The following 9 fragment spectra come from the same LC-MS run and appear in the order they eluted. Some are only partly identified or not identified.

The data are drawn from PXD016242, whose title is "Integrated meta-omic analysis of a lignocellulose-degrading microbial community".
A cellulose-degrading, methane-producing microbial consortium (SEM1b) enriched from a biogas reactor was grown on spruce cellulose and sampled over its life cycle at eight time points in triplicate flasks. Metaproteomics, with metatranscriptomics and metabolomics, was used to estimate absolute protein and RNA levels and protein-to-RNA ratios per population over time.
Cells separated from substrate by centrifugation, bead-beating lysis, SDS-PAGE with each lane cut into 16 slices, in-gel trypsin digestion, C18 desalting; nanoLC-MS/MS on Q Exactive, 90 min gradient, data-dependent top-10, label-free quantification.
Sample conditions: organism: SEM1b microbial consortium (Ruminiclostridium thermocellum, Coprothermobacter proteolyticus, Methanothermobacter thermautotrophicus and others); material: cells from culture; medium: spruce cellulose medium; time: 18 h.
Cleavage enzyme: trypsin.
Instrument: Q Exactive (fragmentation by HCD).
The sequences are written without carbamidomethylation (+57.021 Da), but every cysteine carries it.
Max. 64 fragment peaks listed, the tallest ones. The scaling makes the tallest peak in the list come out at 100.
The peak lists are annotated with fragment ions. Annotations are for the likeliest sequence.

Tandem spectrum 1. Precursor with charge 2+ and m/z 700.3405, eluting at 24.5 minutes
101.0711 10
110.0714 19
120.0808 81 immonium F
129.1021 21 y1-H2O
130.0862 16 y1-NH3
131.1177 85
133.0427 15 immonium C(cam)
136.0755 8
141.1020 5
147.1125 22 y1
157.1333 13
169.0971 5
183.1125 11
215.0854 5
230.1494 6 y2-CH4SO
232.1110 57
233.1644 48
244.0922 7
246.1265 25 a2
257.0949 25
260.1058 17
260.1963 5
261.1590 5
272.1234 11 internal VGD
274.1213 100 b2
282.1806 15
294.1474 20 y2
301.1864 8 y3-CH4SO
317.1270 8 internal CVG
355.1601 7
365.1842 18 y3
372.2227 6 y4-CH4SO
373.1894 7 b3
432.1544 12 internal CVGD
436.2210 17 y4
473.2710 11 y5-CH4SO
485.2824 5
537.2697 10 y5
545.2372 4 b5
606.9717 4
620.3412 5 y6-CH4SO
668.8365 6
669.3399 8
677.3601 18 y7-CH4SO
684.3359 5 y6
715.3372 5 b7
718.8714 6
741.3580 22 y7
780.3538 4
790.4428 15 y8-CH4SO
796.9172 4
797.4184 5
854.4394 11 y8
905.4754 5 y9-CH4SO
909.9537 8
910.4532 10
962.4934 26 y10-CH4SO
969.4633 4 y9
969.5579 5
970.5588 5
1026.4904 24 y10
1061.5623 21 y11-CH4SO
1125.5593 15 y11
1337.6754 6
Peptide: ICVGDLGFTAAM[+15.9949]K via the M+1 peak (confidence 0.99)
Matched intensity: 59%; Backbone bonds with an ion: 11 of 12; Organism: Acetivibrio thermocellus; Measured neutral mass: 1398.666 Da (M+1 peak); Order taken from the database: I1-C2

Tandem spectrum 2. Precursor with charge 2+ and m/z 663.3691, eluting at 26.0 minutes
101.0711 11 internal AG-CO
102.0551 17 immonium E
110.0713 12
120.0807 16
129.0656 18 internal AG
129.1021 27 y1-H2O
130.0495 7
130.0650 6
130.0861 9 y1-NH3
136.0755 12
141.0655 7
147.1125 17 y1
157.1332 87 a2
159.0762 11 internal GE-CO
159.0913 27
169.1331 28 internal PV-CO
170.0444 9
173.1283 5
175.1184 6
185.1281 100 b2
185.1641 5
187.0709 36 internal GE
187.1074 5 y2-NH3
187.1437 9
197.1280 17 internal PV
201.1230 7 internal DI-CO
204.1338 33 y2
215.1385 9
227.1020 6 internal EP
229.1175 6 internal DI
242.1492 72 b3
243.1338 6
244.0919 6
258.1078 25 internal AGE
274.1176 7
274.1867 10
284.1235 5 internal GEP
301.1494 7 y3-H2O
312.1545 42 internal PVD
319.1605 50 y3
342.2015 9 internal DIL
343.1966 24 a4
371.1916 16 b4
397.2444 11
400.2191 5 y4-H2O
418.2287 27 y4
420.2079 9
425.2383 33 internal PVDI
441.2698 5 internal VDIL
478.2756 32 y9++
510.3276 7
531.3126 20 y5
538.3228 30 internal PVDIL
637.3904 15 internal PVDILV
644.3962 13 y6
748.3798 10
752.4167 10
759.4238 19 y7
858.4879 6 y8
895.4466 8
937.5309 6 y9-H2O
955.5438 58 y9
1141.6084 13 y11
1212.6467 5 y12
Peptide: LAGEPVDILVN[+0.9840]GK (confidence 0.99)
Matched intensity: 82%; Backbone bonds with an ion: 12 of 12; Measured neutral mass: 1324.724 Da; Order taken from the database: none

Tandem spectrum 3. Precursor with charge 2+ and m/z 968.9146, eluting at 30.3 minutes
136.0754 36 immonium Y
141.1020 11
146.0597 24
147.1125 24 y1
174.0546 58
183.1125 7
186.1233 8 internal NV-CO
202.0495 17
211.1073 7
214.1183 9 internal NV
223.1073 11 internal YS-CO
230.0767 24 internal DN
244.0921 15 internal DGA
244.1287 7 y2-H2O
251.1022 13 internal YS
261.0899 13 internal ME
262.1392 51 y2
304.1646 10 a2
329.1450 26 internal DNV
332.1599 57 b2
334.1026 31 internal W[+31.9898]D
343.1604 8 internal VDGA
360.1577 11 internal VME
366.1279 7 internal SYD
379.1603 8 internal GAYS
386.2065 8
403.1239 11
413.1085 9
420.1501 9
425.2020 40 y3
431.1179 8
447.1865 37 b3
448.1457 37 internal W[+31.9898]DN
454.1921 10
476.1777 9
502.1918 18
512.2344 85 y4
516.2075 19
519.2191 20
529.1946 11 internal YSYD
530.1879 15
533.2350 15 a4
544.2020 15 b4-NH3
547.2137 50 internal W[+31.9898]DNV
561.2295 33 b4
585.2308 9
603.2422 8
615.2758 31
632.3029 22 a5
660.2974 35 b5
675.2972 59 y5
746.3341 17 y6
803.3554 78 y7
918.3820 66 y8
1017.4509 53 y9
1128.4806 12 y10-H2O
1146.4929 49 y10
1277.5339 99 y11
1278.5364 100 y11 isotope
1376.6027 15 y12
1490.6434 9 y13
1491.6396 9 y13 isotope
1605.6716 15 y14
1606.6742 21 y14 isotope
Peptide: IW[+31.9898]DNVMEVDGAYSYDK (confidence 0.90)
Matched intensity: 81%; Backbone bonds with an ion: 14 of 15; Organism: Acetivibrio thermocellus; Measured neutral mass: 1935.815 Da; Order taken from the database: I1-W2

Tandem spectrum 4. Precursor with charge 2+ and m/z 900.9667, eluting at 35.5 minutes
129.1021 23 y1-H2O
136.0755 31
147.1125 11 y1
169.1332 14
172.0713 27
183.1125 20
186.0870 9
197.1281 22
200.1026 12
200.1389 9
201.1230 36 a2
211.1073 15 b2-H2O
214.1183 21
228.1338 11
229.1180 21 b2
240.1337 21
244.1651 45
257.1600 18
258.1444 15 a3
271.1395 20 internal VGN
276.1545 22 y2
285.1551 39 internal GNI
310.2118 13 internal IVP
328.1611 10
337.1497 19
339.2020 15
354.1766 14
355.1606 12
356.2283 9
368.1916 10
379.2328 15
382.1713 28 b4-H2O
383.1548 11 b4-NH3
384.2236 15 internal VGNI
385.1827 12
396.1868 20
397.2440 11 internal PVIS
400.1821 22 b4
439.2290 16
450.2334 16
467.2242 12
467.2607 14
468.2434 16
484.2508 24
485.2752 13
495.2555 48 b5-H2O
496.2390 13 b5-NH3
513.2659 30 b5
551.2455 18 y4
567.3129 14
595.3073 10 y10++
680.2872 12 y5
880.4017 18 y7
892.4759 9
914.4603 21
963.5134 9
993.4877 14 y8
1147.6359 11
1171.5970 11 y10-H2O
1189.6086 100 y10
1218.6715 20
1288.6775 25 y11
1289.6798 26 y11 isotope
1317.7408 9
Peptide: EVGNIVPVISIEGW[+31.9898]EK (confidence 0.90)
Matched intensity: 51%; Backbone bonds with an ion: 10 of 15; Organism: Coprothermobacter proteolyticus; Measured neutral mass: 1799.919 Da; Order taken from the database: E1-V2, G3-N4, P7-V8, S10-I11, G13-W14

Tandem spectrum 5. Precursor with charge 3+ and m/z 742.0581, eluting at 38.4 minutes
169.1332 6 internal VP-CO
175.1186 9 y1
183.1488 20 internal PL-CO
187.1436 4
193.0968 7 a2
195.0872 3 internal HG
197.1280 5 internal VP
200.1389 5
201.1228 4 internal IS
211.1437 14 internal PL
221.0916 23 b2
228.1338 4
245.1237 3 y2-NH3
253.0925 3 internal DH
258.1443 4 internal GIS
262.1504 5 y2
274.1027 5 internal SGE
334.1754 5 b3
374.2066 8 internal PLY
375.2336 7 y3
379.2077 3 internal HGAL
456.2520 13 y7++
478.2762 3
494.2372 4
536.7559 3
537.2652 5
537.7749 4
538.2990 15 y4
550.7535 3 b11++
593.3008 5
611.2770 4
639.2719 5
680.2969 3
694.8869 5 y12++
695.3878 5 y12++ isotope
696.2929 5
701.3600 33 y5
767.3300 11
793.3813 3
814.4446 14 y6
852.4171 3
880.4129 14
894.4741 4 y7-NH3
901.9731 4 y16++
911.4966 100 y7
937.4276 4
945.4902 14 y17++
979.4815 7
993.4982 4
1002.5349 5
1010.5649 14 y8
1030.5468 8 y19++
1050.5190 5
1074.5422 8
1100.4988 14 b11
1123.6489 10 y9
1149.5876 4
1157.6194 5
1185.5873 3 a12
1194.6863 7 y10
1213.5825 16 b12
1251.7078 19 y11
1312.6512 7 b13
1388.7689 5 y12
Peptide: YGISGELDHGALVPLYYISR via the M+1 peak (confidence 0.99)
Matched intensity: 78%; Backbone bonds with an ion: 16 of 19; Organism: Acetivibrio thermocellus; Measured neutral mass: 2223.152 Da (M+1 peak); Order taken from the database: G5-D8

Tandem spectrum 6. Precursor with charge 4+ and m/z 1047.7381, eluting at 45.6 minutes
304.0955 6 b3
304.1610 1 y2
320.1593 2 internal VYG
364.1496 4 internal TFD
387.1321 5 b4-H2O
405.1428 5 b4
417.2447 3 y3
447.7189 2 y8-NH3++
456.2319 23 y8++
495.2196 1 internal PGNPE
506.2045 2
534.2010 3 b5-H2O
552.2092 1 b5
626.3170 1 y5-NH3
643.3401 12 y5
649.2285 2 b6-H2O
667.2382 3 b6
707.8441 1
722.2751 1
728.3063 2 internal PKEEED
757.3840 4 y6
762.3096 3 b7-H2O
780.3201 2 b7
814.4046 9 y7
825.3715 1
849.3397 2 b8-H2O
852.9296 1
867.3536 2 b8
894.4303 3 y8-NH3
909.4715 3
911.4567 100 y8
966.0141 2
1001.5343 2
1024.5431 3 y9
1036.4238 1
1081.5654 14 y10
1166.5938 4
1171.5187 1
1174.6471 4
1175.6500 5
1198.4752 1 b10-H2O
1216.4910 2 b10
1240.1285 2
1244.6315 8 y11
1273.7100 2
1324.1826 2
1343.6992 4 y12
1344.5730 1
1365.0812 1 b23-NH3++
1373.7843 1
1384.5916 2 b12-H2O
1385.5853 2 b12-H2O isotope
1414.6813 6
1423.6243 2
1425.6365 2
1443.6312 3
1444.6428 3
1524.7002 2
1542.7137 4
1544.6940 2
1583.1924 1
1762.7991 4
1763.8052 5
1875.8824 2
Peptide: N[+0.9840]GMTFDLSWYSVPKEEEDKEEETVVYGIPGNPELER (confidence 0.90)
Matched intensity: 75%; Backbone bonds with an ion: 17 of 35; Organism: Acetivibrio thermocellus; Measured neutral mass: 4186.923 Da; Order taken from the database: N1-M3, W9-Y10, S11-V24, P32-E33, E35-R36

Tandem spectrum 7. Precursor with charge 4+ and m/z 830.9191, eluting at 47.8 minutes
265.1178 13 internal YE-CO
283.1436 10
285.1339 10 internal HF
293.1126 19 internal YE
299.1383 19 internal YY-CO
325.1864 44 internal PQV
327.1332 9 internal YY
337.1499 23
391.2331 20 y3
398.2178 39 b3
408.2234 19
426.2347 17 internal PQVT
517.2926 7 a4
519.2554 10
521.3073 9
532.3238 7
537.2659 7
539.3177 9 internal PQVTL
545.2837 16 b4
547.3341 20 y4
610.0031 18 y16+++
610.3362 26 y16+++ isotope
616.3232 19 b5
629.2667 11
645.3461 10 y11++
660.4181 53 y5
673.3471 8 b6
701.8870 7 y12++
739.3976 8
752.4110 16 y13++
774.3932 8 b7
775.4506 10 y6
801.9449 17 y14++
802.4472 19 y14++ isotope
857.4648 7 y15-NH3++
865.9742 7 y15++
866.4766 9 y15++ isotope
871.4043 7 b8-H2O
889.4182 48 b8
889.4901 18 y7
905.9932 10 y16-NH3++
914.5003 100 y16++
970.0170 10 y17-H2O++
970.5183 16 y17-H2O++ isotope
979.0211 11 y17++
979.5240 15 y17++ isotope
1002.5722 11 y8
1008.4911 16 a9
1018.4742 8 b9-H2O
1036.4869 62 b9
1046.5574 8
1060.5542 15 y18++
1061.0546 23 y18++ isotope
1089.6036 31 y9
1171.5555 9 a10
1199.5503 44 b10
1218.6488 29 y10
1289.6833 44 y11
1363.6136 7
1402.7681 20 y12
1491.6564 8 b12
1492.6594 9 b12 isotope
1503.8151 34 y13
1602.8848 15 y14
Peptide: FLHFAGTDFYYEPQVTLAESLNDIRPFK via the M+2 peak (confidence 0.99)
Matched intensity: 90%; Backbone bonds with an ion: 23 of 27; Organism: Coprothermobacter proteolyticus; Measured neutral mass: 3319.647 Da (M+2 peak); Order taken from the database: F1-H3, P26-K28

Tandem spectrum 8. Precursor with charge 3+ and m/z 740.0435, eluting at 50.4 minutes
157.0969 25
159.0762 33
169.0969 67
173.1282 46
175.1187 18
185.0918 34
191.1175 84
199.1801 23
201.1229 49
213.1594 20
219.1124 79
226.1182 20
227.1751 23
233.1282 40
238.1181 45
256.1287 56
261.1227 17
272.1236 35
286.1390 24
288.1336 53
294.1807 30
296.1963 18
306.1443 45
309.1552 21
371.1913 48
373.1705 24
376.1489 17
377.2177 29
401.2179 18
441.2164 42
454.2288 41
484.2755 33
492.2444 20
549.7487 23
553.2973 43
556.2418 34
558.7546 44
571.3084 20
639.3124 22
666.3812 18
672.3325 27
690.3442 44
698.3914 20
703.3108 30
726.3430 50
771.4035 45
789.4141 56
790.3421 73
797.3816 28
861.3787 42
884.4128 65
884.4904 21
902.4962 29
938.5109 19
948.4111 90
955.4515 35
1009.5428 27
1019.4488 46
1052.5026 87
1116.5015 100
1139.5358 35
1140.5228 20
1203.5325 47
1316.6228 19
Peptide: no confident match
Measured neutral mass: 2217.109 Da

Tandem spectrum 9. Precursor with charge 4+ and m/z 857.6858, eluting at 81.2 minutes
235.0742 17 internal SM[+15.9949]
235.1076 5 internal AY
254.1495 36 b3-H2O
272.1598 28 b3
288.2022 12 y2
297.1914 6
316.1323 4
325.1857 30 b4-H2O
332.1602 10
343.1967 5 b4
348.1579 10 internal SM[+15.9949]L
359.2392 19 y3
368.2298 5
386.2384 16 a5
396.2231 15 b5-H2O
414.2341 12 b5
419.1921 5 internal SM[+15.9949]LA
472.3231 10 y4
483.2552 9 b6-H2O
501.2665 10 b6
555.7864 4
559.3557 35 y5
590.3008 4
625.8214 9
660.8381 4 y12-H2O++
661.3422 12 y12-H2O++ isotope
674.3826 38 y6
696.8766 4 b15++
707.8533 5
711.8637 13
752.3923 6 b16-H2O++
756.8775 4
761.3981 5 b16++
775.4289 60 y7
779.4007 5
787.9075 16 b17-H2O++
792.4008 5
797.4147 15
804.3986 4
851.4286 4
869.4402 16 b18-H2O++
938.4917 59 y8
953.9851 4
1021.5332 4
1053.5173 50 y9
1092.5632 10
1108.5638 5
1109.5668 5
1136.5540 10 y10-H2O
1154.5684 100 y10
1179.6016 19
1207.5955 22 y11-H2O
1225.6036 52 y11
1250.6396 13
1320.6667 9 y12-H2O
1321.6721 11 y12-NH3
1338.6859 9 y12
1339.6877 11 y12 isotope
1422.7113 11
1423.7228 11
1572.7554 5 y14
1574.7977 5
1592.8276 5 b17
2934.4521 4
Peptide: GLTAASGIDALTHALEAYVSM[+15.9949]LATDYTDSLALR via the M+1 peak (confidence 0.99)
Matched intensity: 80%; Backbone bonds with an ion: 19 of 32; Organism: Acetivibrio thermocellus; Measured neutral mass: 3426.714 Da (M+1 peak); Order taken from the database: G1-T3, G7-L15, Y18-V19, S20-M21, L32-R33